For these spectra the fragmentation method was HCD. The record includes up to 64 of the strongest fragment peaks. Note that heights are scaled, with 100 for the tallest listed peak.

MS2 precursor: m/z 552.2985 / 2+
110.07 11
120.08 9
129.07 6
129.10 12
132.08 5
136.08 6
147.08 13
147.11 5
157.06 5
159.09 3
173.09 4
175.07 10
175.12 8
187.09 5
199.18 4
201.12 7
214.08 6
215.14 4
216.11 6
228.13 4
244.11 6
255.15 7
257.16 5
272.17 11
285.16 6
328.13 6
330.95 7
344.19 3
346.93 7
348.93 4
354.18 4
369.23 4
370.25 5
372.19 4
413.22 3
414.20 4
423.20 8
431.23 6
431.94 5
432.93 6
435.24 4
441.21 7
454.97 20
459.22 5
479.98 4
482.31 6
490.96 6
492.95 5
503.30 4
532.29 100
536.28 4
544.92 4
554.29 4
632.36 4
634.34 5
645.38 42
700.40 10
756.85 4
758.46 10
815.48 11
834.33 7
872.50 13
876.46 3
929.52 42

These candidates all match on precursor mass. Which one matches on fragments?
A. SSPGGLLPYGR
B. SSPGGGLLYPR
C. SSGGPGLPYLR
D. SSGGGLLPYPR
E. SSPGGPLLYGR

The answer is D, SSGGGLLPYPR.

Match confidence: near certain
Fragment ions:
  136.08 imm. Y
  147.08 a2
  157.06 b2-H2O
  175.07 b2
  175.12 y1
  214.08 b3-H2O
  228.13 GGL internal
  255.15 y2-NH3
  272.17 y2
  285.16 GGGL internal
  328.13 b5-H2O
  431.23 a6
  435.24 y3
  441.21 b6-H2O
  459.22 b6
  532.29 y4
  554.29 b7-H2O
  645.38 y5
  758.46 y6
  815.48 y7
  872.50 y8
  929.52 y9